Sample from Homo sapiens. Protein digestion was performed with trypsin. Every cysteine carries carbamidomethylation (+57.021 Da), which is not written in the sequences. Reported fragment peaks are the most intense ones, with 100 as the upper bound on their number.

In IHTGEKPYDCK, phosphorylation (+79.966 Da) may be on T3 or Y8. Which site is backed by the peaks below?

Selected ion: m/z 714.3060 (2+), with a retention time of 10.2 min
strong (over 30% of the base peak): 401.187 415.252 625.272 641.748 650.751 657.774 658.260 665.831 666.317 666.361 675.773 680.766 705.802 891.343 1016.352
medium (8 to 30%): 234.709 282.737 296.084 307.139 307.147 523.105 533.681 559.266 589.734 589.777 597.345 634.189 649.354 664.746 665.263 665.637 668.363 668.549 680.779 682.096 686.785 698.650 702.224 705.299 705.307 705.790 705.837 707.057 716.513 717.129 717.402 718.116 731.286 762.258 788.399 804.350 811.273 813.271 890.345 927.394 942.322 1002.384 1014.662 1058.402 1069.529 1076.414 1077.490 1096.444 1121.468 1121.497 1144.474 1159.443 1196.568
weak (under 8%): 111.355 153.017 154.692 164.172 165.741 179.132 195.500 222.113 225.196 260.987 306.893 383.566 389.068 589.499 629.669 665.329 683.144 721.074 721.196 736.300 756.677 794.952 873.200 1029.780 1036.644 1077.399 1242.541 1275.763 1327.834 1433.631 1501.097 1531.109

Y8 carries the modification: IHTGEKPY[Phospho]DCK. The site that agrees with b6 at 666.361, y5 at 762.258 and y8 at 1076.414 is Y8 and not T3.

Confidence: 95%
Fragment annotation: 307.15 (y2), 657.77 (y10²⁺), 665.33 (parent-H3PO4²⁺), 666.36 (b6), 705.30 (parent-H2O²⁺), 705.79 (parent-NH3²⁺), 762.26 (y5), 890.35 (y6), 1002.38 (y7-NH3), 1058.40 (y8-H2O), 1076.41 (y8), 1121.47 (b9), 1159.44 (y9-H2O)